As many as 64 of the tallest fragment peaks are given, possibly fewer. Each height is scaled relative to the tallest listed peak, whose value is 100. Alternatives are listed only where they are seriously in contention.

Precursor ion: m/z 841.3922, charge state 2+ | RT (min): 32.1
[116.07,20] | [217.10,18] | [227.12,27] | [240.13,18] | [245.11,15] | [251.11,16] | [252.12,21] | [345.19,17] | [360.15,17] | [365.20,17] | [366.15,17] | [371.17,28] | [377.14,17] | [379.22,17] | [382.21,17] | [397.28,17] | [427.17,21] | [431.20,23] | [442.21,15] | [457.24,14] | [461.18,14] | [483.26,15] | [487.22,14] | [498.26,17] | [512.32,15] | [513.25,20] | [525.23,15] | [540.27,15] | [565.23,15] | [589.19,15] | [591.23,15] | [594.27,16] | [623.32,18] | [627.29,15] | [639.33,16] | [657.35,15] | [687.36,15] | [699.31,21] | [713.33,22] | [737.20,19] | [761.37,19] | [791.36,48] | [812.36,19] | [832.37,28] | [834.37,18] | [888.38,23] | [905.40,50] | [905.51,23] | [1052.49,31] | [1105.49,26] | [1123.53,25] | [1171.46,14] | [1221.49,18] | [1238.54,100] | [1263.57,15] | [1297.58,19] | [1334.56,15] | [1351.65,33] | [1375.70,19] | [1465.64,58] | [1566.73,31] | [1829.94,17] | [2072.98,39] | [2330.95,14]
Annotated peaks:
| m/z | ion |
|---|---|
| 540.27 | b5 |
| 791.36 | b7 |
| 905.40 | b8 |
| 1052.49 | b9 |
| 1123.53 | b10 |
| 1238.54 | b11 |
| 1351.65 | b12 |
| 1465.64 | b13 |
| 1566.73 | b14 |
| 888.38 | b8-NH3 |
| 1105.49 | b10-H2O |
| 832.37 | prec-H2O^2 |
| 365.20 | internal LNH |
Peptide: [-17.0265]-QSIDLNHNFADLNTP
Estimated confidence: 99%
Elemental formula: C73H108N20O26
Precursor error: -2.7 ppm
Intensity explained: 35%
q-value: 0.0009
Protein match: Probable carboxypeptidase X1 (CPXM1, Q96SM3)
Location: 429-443
Neutral mass: 1680.770 Da
Order not fixed by the main ion series: Q1-L5, N6-H7

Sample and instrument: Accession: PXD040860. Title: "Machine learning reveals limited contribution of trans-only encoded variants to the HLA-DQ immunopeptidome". The material is from Homo sapiens. Experimental condition: run type: fraction series; strain: IHW09084; material: HLA-homozygous B lymphoblastoid cells; medium: RPMI with 15% fetal bovine serum and sodium pyruvate; extract: HLA-DQ-bound peptides (SPVL3 antibody affinity eluate); fraction: RP-HPLC fraction 23. These peptides were analyzed without prior protease digestion. Spectra were acquired on TripleTOF 5600.